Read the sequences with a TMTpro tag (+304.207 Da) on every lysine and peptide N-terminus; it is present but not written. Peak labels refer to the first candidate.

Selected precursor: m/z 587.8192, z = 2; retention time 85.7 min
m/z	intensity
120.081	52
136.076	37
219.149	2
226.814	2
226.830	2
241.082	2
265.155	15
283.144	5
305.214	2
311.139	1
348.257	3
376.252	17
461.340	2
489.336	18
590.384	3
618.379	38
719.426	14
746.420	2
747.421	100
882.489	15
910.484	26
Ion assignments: 265.155 -> y2 +FV, 376.252 -> b1 +A, 489.336 -> b2 +L, 618.379 -> b3 +E, 747.421 -> b4 +E, 910.484 -> b5 +Y, 348.257 -> a1, 461.340 -> a2, 590.384 -> a3, 719.426 -> a4, 882.489 -> a5, 283.144 -> internal-YF-CO, 311.139 -> internal-YF, 120.081 -> immonium F, 136.076 -> immonium Y, 305.214 -> whole tag
Potential peptides:
1) ALEEYFV [highly likely]
Calculated monoisotopic mass: 1173.6242 Da
Precursor mass error: -0.3 ppm
Cleavages seen: 5 of 6
Protein's organism: Bdellovibrio bacteriovorus
Neutral mass: 1173.624 Da

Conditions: The sample was taken from Bdellovibrio bacteriovorus HD100. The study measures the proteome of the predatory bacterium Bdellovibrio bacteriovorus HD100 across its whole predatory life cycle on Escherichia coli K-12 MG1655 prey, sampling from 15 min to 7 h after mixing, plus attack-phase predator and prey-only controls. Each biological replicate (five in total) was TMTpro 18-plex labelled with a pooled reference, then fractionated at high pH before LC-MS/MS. Conditions of this sample: strain: HD100 and K-12 MG1655; material: cell pellet; genotype: wild type; medium: Ca/HEPES buffer. Protein cleavage by trypsin. Mass spectrometer used: Orbitrap Fusion Lumos.